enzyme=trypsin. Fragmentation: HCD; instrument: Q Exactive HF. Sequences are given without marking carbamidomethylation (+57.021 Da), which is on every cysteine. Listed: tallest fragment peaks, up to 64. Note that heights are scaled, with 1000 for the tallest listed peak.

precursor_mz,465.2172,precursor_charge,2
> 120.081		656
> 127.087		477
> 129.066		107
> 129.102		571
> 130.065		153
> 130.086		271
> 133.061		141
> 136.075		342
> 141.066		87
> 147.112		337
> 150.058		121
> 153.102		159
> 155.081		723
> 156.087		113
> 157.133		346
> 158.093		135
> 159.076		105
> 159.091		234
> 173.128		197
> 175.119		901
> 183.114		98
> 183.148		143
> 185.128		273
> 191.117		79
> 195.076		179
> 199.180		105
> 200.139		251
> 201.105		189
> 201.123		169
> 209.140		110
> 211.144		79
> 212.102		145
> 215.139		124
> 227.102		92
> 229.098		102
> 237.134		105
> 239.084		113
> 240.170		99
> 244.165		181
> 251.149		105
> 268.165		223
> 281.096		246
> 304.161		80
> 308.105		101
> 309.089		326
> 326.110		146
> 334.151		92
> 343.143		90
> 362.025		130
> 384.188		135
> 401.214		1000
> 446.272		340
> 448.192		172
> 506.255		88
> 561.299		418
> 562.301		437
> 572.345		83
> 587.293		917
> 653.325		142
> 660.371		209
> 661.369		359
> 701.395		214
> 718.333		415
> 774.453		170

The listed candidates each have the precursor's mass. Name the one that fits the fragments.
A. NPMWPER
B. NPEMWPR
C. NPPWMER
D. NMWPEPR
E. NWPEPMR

Option A. In terms of matched b and y ions, the counts are 7 for A, 3 for B, 4 for C, 2 for D and 1 for E.

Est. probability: 99%
Interpreted peaks:
m/z 175.119: y1
m/z 304.161: y2
m/z 401.214: y3
m/z 587.293: y4
m/z 718.333: y5
m/z 212.102: b2
m/z 343.143: b3
m/z 158.093: y1-NH3
m/z 384.188: y3-NH3
m/z 195.076: b2-NH3
m/z 159.091: Imm-W